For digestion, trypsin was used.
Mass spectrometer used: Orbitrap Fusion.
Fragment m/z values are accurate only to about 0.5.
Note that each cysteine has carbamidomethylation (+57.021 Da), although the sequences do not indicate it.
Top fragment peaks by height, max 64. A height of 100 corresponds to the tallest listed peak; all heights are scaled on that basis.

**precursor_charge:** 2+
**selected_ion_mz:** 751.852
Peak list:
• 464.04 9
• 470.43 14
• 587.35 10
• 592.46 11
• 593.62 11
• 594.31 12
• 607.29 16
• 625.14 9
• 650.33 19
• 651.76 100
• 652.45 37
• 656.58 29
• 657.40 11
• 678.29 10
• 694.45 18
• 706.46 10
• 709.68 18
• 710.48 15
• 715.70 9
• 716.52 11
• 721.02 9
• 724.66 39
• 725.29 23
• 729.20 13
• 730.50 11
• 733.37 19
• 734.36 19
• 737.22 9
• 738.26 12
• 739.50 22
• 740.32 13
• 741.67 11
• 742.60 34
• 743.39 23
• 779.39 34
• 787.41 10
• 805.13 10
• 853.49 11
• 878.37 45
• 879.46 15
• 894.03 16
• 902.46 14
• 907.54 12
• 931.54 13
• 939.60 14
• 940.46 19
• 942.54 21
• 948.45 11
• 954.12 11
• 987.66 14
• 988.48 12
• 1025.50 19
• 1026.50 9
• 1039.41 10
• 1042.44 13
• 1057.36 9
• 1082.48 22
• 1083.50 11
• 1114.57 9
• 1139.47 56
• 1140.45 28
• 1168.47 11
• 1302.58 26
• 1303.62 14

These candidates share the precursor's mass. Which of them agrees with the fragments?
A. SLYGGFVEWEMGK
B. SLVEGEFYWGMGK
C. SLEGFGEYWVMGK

SLYGGFVEWEMGK, labeled A.

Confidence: 99%
Interpreted peaks:
  607.29 b6-H2O
  650.33 y5
  651.76 y11 2+
  706.46 b7-H2O
  742.60 parent-H2O 2+
  779.39 y6
  853.49 b8
  878.37 y7
  879.46 y7 isotope
  1025.50 y8
  1026.50 y8 isotope
  1039.41 b9
  1082.48 y9
  1083.50 y9 isotope
  1139.47 y10
  1140.45 y10 isotope
  1168.47 b10
  1302.58 y11
  1303.62 y11 isotope